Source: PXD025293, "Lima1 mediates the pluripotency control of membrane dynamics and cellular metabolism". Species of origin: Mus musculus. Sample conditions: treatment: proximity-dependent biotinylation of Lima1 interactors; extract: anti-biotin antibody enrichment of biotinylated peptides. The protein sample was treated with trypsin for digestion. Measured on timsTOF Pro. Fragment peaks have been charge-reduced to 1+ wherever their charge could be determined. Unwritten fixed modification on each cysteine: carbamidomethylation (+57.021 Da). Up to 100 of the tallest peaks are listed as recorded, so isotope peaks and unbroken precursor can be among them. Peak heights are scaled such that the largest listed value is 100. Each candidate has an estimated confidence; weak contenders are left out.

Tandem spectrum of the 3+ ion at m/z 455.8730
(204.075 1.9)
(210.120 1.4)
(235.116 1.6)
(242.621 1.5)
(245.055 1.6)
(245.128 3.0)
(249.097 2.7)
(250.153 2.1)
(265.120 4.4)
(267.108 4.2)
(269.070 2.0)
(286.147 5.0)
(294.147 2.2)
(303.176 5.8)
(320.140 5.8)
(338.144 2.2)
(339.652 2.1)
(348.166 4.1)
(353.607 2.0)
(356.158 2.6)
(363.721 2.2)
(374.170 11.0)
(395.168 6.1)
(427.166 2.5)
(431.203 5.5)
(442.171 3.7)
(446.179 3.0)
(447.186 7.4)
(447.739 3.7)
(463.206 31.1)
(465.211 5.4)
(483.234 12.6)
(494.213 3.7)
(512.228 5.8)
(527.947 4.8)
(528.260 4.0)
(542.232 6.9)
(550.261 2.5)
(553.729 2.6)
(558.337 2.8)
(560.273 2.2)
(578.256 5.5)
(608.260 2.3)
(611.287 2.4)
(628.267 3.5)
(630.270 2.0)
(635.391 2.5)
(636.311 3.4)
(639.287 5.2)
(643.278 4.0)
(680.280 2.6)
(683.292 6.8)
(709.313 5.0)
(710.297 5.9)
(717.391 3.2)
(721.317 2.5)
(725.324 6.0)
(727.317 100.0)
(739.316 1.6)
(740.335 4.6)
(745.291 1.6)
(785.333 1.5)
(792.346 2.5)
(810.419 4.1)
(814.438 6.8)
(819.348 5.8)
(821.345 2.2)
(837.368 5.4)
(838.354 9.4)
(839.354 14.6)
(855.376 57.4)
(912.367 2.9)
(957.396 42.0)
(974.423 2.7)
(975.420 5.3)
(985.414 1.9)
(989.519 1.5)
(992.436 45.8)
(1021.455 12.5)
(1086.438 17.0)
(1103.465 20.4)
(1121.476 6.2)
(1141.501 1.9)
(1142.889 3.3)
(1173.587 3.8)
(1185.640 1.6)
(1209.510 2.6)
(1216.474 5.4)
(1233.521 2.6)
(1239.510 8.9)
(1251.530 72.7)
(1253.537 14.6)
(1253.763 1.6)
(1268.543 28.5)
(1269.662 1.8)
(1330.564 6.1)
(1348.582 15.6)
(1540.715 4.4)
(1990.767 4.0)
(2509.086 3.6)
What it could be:
1. PFEHQTYCQR (prob. 99%)
Modified residues: only the fixed ones | Matched intensity: 47% | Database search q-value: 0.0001 | Termini: one end was not made by the enzyme | Residues whose order the peaks leave open: Q9-R10
Interpreted peaks:
ion	m/z
y5	727.317
y6	855.376
y7	992.436
y3	463.206
y9	1268.543
y8-H2O	1103.465
b3	374.170
y6-NH3	838.354
int FEHQ	542.232
y8	1121.476
int EHQ	395.168
y5-NH3	710.297
y2	303.176
y6-H2O	837.368
b5	639.287
y2-NH3	286.147
y5-H2O	709.313
b6	740.335
int EH	267.108
b2	245.128
y3-NH3	446.179
y7-H2O	974.423
int EH-H2O	249.097
b3-H2O	356.158
a5	611.287
y4-H2O	608.260